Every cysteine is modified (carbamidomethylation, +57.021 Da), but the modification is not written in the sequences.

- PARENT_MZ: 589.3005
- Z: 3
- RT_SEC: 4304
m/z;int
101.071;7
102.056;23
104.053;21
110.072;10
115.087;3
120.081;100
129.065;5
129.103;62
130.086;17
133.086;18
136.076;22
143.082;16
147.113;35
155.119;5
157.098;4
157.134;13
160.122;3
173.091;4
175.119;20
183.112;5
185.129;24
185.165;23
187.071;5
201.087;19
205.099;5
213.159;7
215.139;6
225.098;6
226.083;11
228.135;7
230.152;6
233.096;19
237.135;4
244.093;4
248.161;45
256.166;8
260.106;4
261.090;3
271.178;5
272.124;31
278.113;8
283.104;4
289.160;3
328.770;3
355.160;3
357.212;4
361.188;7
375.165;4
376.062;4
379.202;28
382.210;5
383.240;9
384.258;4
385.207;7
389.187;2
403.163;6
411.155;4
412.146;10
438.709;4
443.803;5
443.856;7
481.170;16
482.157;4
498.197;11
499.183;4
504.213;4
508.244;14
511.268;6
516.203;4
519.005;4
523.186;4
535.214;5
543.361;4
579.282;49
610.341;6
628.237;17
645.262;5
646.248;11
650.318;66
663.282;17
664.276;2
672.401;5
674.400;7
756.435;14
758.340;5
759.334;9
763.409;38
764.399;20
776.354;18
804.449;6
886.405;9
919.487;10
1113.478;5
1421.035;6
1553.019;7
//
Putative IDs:
1) QNEGSFLAGVLAAEMTK 99%
Elemental formula: C76H124N20O26S
Explained intensity: 74%
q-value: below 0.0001
Protein match: ABC transporter substrate-binding protein PnrA-like domain-containing protein (HMPREF9195_01189, A0AA87NRV4)
Location: 142-158
Neutral mass: 1764.880 Da
Marked peaks: 147.11: y1, 248.16: y2, 379.20: y3, 508.24: y4, 579.28: y5, 650.32: y6, 763.41: y7, 382.21: y7++, 919.49: y9, 516.20: b5, 663.28: b6, 776.35: b7, 129.10: y1-H2O, 130.09: y1-NH3, 230.15: y2-H2O, 361.19: y3-H2O, 225.10: b2-H2O, 226.08: b2-NH3, 411.16: b4-H2O, 412.15: b4-NH3, 498.20: b5-H2O, 499.18: b5-NH3, 645.26: b6-H2O, 646.25: b6-NH3, 758.34: b7-H2O, 759.33: b7-NH3, 886.41: b9-H2O, 101.07: a1, 115.09: internal AA-CO, 129.07: internal AG, 143.08: internal AA, 157.10: internal GV, 157.13: internal LA-CO, 173.09: internal AE-CO, 185.13: internal LA, 185.17: internal VL-CO, 187.07: internal EG, 201.09: internal AE, 205.10: internal MT-CO, 213.16: internal VL, 228.14: internal AGV, 233.10: internal MT, 244.09: internal NE, 256.17: internal LAA, 261.09: internal EM, 272.12: internal AAE, 385.21: internal LAAE, 403.16: internal AAEM, 102.06: E immonium, 104.05: M immonium, 120.08: F immonium

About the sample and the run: The sample: material: cell pellet. Digestion: trypsin. The experiment used Q Exactive as its mass spectrometer.